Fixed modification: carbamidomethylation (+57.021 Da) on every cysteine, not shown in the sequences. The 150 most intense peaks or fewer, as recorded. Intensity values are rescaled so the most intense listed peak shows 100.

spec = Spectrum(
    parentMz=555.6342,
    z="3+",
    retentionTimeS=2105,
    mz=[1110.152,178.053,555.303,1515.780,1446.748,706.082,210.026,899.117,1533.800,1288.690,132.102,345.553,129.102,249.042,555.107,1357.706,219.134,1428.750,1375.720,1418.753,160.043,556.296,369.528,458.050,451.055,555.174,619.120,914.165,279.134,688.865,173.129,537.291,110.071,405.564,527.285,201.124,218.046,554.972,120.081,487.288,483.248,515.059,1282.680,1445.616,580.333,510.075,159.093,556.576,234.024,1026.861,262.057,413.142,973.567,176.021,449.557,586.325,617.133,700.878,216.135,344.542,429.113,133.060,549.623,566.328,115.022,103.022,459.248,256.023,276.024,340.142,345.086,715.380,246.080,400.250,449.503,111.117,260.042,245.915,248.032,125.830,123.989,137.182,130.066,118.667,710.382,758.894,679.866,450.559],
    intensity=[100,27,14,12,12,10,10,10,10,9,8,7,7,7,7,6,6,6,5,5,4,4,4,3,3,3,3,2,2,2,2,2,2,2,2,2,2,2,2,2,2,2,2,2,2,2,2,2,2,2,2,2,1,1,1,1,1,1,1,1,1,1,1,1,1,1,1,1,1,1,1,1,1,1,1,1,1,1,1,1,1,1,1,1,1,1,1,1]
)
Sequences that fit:
- SKITHRIHWESASL: 0.99
Modifications: none
Molecular formula: C74H117N23O21
Precursor mass error: +0.8 ppm
Matched intensity: 23%
Protein match: Complement C3 (C3, P01024)
Protein's organism: Homo sapiens
Stretches of unproven order: S1-K2, I3-H8
What each peak is: 132.102 -> y1 +L | 219.134 -> y2 +S | 216.135 -> b2 +SK | 973.567 -> b8 | 487.288 -> b8(2+) | 580.333 -> b9(2+) +W | 1288.690 -> b10 +E | 1375.720 -> b11 +S | 1446.748 -> b12 +A | 1533.800 -> b13 +S | 201.124 -> y2-H2O | 1357.706 -> b11-H2O | 1428.750 -> b12-H2O | 715.380 -> b12-NH3(2+) | 1515.780 -> b13-H2O | 758.894 -> b13-NH3(2+) | 549.623 -> precursor-H2O(3+) | 110.071 -> immonium H | 159.093 -> immonium W

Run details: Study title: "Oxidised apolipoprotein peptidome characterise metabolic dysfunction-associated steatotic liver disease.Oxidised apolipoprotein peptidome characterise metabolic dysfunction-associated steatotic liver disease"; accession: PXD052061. The sample was taken from Homo sapiens. Recorded for this sample: material: serum. Digestion enzyme: none used. These spectra were measured on Q Exactive.